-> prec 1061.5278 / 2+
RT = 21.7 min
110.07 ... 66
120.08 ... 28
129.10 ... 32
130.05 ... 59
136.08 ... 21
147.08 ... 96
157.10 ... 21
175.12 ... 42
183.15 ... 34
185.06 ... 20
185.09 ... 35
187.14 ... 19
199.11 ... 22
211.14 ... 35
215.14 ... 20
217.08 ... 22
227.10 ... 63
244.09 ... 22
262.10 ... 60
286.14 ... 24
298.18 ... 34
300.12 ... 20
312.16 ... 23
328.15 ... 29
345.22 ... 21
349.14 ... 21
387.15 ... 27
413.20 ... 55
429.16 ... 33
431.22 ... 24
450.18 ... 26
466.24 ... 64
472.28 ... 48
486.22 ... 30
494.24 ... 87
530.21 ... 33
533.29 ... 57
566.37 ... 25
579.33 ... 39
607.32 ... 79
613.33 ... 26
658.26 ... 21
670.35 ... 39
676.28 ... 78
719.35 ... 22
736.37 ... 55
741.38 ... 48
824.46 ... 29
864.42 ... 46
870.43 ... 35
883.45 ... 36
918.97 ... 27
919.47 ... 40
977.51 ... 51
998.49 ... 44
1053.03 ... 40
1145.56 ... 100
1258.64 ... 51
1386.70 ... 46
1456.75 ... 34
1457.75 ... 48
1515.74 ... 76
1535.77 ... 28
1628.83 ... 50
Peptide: GLDAHLEQIFQEAHGMVAR
Est. probability: 0.99
Lower-ranked matches: nothing close
Modifications: none
Chemical formula: C92H144N28O28S
Error: -0.7 ppm
Backbone bonds with an ion: 14 of 18
Measured neutral mass: 2121.041 Da
Stretches of unproven order: G1-D3, G15-M16, V17-A18
Annotated peaks:
110.07 imm. H
120.08 imm. F
175.12 y1
286.14 b3
345.22 y3
466.24 a5
494.24 b5
533.29 y5
579.33 a6
607.32 b6
670.35 y6
736.37 b7
741.38 y7
864.42 b8
870.43 y8
883.45 y15^2
918.97 y16^2
919.47 y16^2 13C
977.51 b9
998.49 y9
1053.03 prec-NH3^2
1145.56 y10
1258.64 y11
1386.70 y12
1515.74 y13
1628.83 y14
Likely co-fragmented peptide: SPSDVKPLPSPDTDVPLSSVEIENPETSDQ (3+, m/z 1060.51): y1 147.08, b2 185.09, y2 262.10, y3 349.14, b4 387.15, y4 450.18, b5 486.22, y6 676.28, b8 824.46, b15 1535.77

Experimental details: Enzyme used for proteolysis: trypsin. Instrument | Q Exactive Plus.